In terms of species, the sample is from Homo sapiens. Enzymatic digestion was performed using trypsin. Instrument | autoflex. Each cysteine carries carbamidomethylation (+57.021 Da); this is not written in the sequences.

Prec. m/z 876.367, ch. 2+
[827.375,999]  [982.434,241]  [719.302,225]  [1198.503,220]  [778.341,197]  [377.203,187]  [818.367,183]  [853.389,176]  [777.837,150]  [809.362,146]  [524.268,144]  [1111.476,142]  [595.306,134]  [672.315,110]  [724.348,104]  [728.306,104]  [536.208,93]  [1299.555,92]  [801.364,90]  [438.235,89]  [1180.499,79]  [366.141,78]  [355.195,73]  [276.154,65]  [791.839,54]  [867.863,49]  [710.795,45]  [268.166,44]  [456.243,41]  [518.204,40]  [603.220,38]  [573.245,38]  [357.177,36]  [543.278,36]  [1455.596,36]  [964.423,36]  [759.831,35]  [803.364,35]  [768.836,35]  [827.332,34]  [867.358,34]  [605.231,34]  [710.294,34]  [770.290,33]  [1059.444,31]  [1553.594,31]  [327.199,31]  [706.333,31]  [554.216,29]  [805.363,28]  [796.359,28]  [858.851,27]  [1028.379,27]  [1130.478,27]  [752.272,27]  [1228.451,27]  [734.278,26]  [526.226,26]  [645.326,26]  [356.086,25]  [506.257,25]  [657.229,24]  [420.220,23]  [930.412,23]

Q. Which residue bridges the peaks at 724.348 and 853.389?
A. The gap amounts to 129.041; the matching residue is glutamate (E) at residue mass 129.043.

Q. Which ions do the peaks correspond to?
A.
  268.166 b3-H3PO4
  276.154 y2
  355.195 b4-H3PO4
  356.086 int S(+79.97)ST
  366.141 b3
  377.203 y3
  456.243 b5-H3PO4
  506.257 y4-H2O
  524.268 y4
  526.226 a5
  536.208 b5-H2O
  543.278 b6-H3PO4
  554.216 b5
  595.306 y5
  672.315 b7-H3PO4
  706.333 y6-H2O
  724.348 y6
  728.306 y13-H3PO4++
  770.290 b7
  777.837 y14-H3PO4++
  778.341 y14-H3PO4++ iso1
  801.364 b8-H3PO4
  827.375 p-H3PO4++
  853.389 y7
  867.358 p-H2O++
  867.863 p-H2O++ iso1
  930.412 b9-H3PO4
  964.423 y8-H2O
  982.434 y8
  1028.379 b9
  1059.444 b10-H3PO4
  1111.476 y9
  1130.478 b11-H3PO4
  1180.499 y10-H2O
  1198.503 y10
  1228.451 b11
  1299.555 y11
  1455.596 y13-H3PO4
  1553.594 y13

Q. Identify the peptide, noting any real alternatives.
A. VVS(+79.97)STSEEEEAFTEK
Probability correct: 98%

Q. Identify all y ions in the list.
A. y2, y3, y4, y5, y6, y7, y8, y9, y10, y11 and y13.

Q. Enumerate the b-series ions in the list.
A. b3, b5, b7, b9 and b11.

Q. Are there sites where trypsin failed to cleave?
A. Missed sites: 0.

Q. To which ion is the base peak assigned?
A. m/z 827.375 is p-H3PO4++: the whole peptide after loss of phosphoric acid.